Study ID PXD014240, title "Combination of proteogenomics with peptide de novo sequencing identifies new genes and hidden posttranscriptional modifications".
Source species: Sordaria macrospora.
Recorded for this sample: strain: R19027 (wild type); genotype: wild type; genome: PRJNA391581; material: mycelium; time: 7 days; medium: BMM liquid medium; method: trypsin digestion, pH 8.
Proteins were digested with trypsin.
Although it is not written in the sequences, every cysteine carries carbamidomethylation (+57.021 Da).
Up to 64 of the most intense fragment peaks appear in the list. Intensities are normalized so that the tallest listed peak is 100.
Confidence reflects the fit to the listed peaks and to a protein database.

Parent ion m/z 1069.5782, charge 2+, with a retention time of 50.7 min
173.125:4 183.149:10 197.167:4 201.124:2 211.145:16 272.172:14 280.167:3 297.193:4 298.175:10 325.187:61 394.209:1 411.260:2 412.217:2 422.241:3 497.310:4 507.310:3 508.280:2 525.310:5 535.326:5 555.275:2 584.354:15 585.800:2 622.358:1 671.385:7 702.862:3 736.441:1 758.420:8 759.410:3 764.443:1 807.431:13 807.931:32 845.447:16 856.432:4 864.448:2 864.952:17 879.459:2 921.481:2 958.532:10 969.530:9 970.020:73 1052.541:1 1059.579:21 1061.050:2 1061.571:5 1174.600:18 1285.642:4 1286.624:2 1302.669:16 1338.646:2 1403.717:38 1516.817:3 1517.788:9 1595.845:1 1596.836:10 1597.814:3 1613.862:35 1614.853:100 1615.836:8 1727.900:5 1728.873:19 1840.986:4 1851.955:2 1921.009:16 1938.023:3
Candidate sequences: {"SLPLNPITQDTLSSSPSKPR": "near certain"}
Molecular formula: C92H156N26O32; Mass error: +1.8 ppm; Protein match: inorganic diphosphatase (SMACR_08112, A0A8S8ZD25); Taxon: Sordaria macrospora; Residues whose order the peaks leave open: S1-L2, P16-K18, P19-R20
Fragment annotation:
173.125	a2
183.149	LP-CO internal
201.124	b2
211.145	LP internal
272.172	y2
280.167	b3-H2O
298.175	b3
325.187	PLN internal
411.260	b4
422.241	PLNP internal
497.310	a5
508.280	b5-NH3
525.310	b5
535.326	PLNPI internal
555.275	PITQD internal
584.354	y5
622.358	b6
671.385	y6
758.420	y7
807.431	y15²⁺
845.447	y8
864.448	y16²⁺
958.532	y9
969.530	y18²⁺
1059.579	y10
1061.050	precursor-NH3²⁺
1061.571	b10-H2O
1174.600	y11
1285.642	y12-NH3
1302.669	y12
1403.717	y13
1516.817	y14
1595.845	y15-H2O
1596.836	y15-NH3
1613.862	y15
1727.900	y16
1840.986	y17
1921.009	y18-NH3
1938.023	y18